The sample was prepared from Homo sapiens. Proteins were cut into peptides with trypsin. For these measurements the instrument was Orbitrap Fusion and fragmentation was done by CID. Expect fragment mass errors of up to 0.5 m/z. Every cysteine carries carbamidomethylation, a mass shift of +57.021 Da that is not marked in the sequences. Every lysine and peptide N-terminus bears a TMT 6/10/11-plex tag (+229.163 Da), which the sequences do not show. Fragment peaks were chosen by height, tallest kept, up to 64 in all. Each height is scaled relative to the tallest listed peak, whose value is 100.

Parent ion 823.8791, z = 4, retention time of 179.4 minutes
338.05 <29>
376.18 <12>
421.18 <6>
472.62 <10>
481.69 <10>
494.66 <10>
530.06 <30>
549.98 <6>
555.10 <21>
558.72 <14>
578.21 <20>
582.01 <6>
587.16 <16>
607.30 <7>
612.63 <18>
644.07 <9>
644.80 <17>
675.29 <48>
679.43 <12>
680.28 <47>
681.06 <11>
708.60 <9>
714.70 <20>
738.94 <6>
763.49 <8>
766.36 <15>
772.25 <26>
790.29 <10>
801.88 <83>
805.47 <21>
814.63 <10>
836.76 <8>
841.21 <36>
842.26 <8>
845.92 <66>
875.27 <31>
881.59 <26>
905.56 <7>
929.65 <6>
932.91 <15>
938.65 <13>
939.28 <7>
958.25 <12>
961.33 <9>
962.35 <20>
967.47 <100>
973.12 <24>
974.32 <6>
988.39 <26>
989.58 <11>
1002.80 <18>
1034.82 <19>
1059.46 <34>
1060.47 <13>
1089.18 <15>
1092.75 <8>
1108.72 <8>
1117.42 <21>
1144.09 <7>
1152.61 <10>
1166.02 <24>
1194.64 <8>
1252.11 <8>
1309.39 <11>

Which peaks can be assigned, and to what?
- y16++, 967.47
- b14++, 801.88
- y13++, 845.92
- y4+, 675.29
- b11++, 680.28
- b7+, 1059.46
- b15++, 875.27
- y4++, 338.05
- b6+, 988.39
- y12++ or y5-H2O+, 772.25
- y14++, 881.59
- b20++, 1166.02
- y20++, 1117.42
- y3+, 578.21
- y7+, 962.35
- y11++, 714.70
- b18++, 1034.82
- y9++, 612.63
- y17++, 1002.80
- b13++, 766.36
- y19++, 1089.18
- b16++, 932.91
- y1+, 376.18
- b6+ isotope, 989.58
- b23++, 1309.39
- y5+, 790.29
- y7++, 481.69
- b17++, 961.33
- b22++, 1252.11
- b21++, 1194.64
- y15++, 939.28
- y21-H2O++, 1144.09
- b3+, 607.30
- b5++, 421.18

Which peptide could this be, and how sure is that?
LTYAYFAGGDAGDAFDGFDFGDDPSDK
Reliability: 99%
Not ruled out: none close